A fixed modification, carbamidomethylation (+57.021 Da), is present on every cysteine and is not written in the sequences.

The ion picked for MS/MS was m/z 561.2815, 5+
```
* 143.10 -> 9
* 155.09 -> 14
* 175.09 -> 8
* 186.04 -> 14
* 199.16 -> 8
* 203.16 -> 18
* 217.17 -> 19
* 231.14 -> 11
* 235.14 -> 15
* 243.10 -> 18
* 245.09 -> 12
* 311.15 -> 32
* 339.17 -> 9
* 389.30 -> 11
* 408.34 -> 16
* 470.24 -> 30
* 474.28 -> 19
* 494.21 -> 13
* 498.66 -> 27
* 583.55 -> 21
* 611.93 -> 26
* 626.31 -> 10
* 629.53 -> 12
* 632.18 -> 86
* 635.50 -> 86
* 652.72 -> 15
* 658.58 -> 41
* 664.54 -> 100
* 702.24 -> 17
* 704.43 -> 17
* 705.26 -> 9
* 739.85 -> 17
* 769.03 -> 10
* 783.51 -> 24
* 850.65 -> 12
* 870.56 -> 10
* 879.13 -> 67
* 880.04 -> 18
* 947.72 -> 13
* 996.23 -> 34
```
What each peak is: 175.09 [y1]; 186.04 [b2]; 243.10 [b3]; 339.17 [b4-17]; 470.24 [y13^3 or y8^2]; 583.55 [y10^2]; 611.93 [y11^2]; 632.18 [y17^3]; 664.54 [y18^3]; 702.24 [y19^3]; 704.43 [y13^2]; 739.85 [y20^3]; 769.03 [y14^2]; 783.51 [y21^3]; 850.65 [y15^2]; 879.13 [y16^2]; 947.72 [y17^2]; 996.23 [y18^2]
Best hit: ANGLVMLLPHGYEGQGPEHSSARPER
How sure: very high, 99%
Runners-up: none
Mods: none; Precursor error: +1.6 ppm; Bonds covered: 14 of 25; Precursor neutral mass: 2801.371 Da

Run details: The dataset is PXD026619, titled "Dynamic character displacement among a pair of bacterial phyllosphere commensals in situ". Organisms in this study: Rhizobium sp. Leaf68 and Sphingomonas sp. Leaf257. Protease for the digest: trypsin. MS instrument: Orbitrap Fusion | fragmentation: HCD. Expect fragment mass errors of up to 0.5 m/z.